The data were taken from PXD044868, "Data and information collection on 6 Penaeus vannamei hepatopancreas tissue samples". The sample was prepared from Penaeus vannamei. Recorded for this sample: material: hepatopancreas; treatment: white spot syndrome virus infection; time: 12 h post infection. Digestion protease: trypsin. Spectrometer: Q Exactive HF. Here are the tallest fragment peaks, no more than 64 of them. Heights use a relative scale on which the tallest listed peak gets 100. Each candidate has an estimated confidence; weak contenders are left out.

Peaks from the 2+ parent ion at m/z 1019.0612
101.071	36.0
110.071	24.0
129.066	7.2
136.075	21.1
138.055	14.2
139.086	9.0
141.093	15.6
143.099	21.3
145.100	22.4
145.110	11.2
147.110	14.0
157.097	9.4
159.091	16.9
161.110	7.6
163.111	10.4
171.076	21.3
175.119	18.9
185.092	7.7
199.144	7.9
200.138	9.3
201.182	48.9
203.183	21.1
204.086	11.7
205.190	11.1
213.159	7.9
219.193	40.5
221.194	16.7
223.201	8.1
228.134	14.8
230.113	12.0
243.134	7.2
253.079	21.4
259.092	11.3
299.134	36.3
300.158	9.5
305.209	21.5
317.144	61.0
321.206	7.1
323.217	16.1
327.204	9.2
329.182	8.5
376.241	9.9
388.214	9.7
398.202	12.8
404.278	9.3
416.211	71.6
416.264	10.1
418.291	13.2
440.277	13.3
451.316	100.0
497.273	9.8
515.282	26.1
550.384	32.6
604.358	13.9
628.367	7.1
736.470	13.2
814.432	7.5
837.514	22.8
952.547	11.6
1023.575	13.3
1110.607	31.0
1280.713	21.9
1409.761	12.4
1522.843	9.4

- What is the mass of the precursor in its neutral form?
  Multiplying (m/z − 1.00728) by 2 gives a neutral mass of 2036.108 Da.

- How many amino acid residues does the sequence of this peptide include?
  Its length is 16 residues.

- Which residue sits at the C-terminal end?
  Lysine (K).

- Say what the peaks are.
  m/z 451.316: y1+
m/z 416.211: b4+
m/z 317.144: b3+
m/z 299.134: b3-H2O+
m/z 101.071: immonium Q
m/z 550.384: y2+
m/z 1110.607: y7+
m/z 515.282: b5+
m/z 837.514: y4+
m/z 1280.713: y9+
m/z 171.076: b2-H2O+
m/z 159.091: immonium W
m/z 228.134: int(QV)
m/z 1023.575: y6+
m/z 736.470: y3+
m/z 398.202: b4-H2O+
m/z 1409.761: y10+
m/z 230.113: int(TQ)
m/z 952.547: y5+
m/z 497.273: b5-H2O+
m/z 1522.843: y11+
m/z 200.138: int(QV-CO)
m/z 327.204: int(QVV)
m/z 329.182: int(TQV)
m/z 213.159: int(VL)
m/z 199.144: int(VV)
m/z 814.432: b8+
m/z 243.134: int(LE)
m/z 628.367: b6+

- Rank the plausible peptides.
  STQVVLEGISADTWVK(+304.21) (0.99)